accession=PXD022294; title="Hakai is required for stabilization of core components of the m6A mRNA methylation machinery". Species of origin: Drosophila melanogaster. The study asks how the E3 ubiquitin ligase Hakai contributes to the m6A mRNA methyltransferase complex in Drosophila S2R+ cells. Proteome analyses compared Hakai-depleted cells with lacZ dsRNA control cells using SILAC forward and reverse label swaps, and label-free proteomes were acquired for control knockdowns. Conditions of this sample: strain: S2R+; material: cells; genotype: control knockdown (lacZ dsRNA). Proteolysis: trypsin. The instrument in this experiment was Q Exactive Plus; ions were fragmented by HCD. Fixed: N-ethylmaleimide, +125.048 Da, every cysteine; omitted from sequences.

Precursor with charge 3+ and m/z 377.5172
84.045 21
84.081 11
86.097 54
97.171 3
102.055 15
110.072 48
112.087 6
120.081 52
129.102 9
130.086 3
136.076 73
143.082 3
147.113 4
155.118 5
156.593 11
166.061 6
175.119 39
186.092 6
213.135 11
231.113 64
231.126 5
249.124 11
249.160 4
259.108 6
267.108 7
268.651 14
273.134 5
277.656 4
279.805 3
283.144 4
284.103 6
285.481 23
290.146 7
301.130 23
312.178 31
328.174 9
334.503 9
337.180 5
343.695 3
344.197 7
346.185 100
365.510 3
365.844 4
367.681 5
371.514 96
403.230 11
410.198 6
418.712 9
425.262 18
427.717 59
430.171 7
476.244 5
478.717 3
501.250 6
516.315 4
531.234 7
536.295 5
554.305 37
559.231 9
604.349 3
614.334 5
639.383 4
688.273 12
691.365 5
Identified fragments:
ion	m/z
y1	175.119
y2	312.178
y2 2+	156.593
y3	425.262
y3 2+	213.135
y4	554.305
y4 2+	277.656
y5	691.365
y5 2+	346.185
y5 3+	231.126
y6 2+	427.717
y6 3+	285.481
y7 2+	501.250
y7 3+	334.503
b7 2+	478.717
y4-H2O	536.295
y4-H2O 2+	268.651
y5-H2O 2+	337.180
y6-H2O 2+	418.712
b2-H2O	259.108
b4-H2O	559.231
b5-H2O	688.273
a1	102.055
a2	249.124
precursor-H2O 3+	371.514
int HE	267.108
int YH-CO	273.134
int YH	301.130
int YHE	430.171
imm. E-H2O	84.045
imm. L/I	86.097
imm. H	110.072
imm. R-NH3	112.087
imm. F	120.081
imm. Y	136.076
Sequences that fit:
  EFYHELHR | 99%
Modified residues: none
Chemical formula: C52H71N15O14
Mass error: -0.6 ppm
Share of listed intensity explained: 80%
Protein: Pre-mRNA-processing-splicing factor 8 (Prp8, A1Z8U0)
Protein's organism: Drosophila melanogaster
Measured neutral mass: 1129.530 Da
Order not shown by the fragments: none